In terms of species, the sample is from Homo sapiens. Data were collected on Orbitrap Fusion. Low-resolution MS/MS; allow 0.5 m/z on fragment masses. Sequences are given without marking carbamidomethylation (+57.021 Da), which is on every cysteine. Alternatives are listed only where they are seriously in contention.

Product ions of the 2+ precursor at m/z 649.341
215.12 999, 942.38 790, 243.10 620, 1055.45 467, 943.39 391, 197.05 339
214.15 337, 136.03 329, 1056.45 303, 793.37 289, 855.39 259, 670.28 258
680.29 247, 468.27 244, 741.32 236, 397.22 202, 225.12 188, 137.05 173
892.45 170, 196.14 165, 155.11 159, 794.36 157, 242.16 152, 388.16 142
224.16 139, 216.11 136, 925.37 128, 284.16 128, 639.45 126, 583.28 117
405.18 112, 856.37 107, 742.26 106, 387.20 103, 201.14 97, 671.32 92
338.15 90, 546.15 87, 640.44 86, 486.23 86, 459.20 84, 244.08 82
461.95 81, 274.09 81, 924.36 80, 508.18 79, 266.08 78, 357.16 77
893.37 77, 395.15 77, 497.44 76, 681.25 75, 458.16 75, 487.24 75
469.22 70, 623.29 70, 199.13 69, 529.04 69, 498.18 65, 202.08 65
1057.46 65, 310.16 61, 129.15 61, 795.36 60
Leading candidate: ELISNASDALEK[Label:13C(6)15N(2)] 99%
Modified residues: a heavy SILAC label on K12
Elemental formula: C48[13C]6H92N12[15N]2O22
Theoretical neutral mass: 1296.6653 Da
Bond coverage: 10 of 11
Neutral mass: 1296.667 Da
Order not shown by the fragments: E1-L2
Fragment assignments:
155.11 → y1
215.12 → a2
225.12 → b2-H2O
243.10 → b2
266.08 → y2-H2O
284.16 → y2
338.15 → b3-H2O
397.22 → y3
468.27 → y4
469.22 → y4 13C
583.28 → y5
670.28 → y6
671.32 → y6 13C
741.32 → y7
742.26 → y7 13C
855.39 → y8
856.37 → y8 13C
925.37 → y9-NH3
942.38 → y9
943.39 → y9 13C
1055.45 → y10
1056.45 → y10 13C